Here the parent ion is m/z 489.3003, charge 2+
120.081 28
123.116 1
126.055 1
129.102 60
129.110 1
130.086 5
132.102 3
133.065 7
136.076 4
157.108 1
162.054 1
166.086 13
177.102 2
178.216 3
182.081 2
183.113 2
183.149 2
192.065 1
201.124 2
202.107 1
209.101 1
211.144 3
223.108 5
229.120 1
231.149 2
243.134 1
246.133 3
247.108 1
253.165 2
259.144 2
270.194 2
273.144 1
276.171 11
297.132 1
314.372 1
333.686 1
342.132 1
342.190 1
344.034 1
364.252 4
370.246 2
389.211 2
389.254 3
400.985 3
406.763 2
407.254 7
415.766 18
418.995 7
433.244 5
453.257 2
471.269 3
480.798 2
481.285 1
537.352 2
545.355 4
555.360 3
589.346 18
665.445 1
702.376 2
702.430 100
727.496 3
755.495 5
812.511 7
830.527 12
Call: FKIRPLGF
Probability correct: 99%
Modified residues: none; Chemical formula: C49H76N12O9; Calculated mass: 976.5858 Da; Mass error: +0.2 ppm; Share of listed intensity explained: 62%; Cleavages seen: 6 of 7; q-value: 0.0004; Protein: Integrin beta-1 (ITGB1, P05556); Residues: 443-450; Precursor neutral mass: 976.586 Da; Order taken from the database: P5-L6
Marked peaks: y1 166.086; y2 223.108; y4 433.244; y5 589.346; y6 702.430; y7 830.527; y7^2 415.766; b2 276.171; b3 389.254; b4 545.355; b6 755.495; b7 812.511; b7^2 406.763; y7-17^2 407.254; b2-17 259.144; a6 727.496; internal-PL-28 183.149; internal-PL 211.144; internal-IR 270.194; immonium F 120.081

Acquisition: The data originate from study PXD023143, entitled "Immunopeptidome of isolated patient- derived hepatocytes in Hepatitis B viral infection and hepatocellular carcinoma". Organism of origin: Homo sapiens. Experimental condition: extract: HLA-I bound peptides (immunoprecipitation). These are peptides measured without any protease digest. Acquired on Orbitrap Fusion Lumos with HCD.